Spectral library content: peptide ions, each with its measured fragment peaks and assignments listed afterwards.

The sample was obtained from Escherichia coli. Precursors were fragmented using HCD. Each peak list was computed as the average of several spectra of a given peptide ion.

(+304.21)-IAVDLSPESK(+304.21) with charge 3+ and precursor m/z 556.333
102.055|21 (imm. E)
110.072|15
130.066|23
139.087|16
143.101|17
145.100|23
147.108|16
157.098|16
159.092|19
163.098|17
166.102|100
169.134|36
175.120|16
197.129|16
199.108|40
201.124|15
201.184|46
203.183|13
205.191|19
219.193|50
223.201|15
227.102|34
305.211|33 (intact tag)
312.157|26
382.726|42 (y4²⁺)
418.295|62 (b1)
434.252|14
438.741|14
451.317|37 (y1)
463.273|20
488.748|17
489.331|55 (b2)
507.271|15
508.337|16
538.349|54 (y2)
588.401|21 (b3)
667.389|25 (y3)
703.428|85 (b4)
764.447|38 (y4)
816.510|16 (b5)
Conf.: high

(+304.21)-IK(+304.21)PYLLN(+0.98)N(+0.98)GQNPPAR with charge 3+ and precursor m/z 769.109
110.072|50
139.087|32
141.094|25
141.103|20
143.102|40
145.101|37
145.111|24
147.109|41
149.117|27
157.098|18
161.111|18
163.099|16
163.112|22
166.102|30
175.120|36 (y1)
201.184|100
203.184|38
205.191|37
219.195|67
221.195|20
223.202|24
233.130|20
261.125|19
305.211|54 (intact tag)
323.222|35
418.296|71 (b1)
423.237|36 (y4-NH3)
425.801|66 (b2²⁺)
440.264|51 (y4)
451.318|19
461.302|24
541.862|19
555.860|27 (b4²⁺)
612.404|18 (b5²⁺)
652.339|16
739.388|79 (y7)
854.416|61 (y8)
969.442|43 (y9)
1082.526|28 (y10)
1455.733|40 (y13)
Conf.: high

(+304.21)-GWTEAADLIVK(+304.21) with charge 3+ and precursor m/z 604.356
102.056|24 (imm. E)
104.054|16
130.066|19
136.076|18
143.100|19
145.101|19
147.109|19
163.099|13
166.102|41
188.111|15
201.184|50
203.122|22
203.184|18
205.191|15
219.194|51
221.195|18
223.202|14
226.119|12
233.133|13
255.087|64
257.094|56
259.094|67
261.100|14
305.210|23 (intact tag)
362.232|14 (b1)
404.279|21
451.317|100 (y1)
491.276|14
525.270|16
533.323|14
548.313|18 (b2)
550.386|71 (y2)
564.405|13
579.376|19
663.471|17 (y3)
778.405|30 (b4)
839.463|16
849.440|15 (b5)
1035.506|65 (b7)
1148.590|12 (b8)
Conf.: high